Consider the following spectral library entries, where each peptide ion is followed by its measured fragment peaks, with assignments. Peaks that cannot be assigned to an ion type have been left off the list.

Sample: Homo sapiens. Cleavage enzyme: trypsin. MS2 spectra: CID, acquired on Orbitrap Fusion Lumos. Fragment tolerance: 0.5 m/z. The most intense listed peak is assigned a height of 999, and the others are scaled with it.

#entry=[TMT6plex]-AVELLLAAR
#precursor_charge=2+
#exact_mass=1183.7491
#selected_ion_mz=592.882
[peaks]
175.20 -> I=104 = y1
229.17 -> I=74 = y2-NH3
273.24 -> I=121 = a1
300.18 -> I=101 = y3-NH3
301.25 -> I=292 = b1
372.28 -> I=79 = a2
400.32 -> I=208 = b2
529.38 -> I=476 = b3
543.52 -> I=164 = y5
583.95 -> I=423 = precursor-H2O²⁺
642.42 -> I=469 = b4
656.50 -> I=498 = y6
755.56 -> I=999 = b5
785.54 -> I=360 = y7
868.64 -> I=567 = b6
884.59 -> I=556 = y8
939.72 -> I=529 = b7
1010.68 -> I=291 = b8
END
Certainty: secure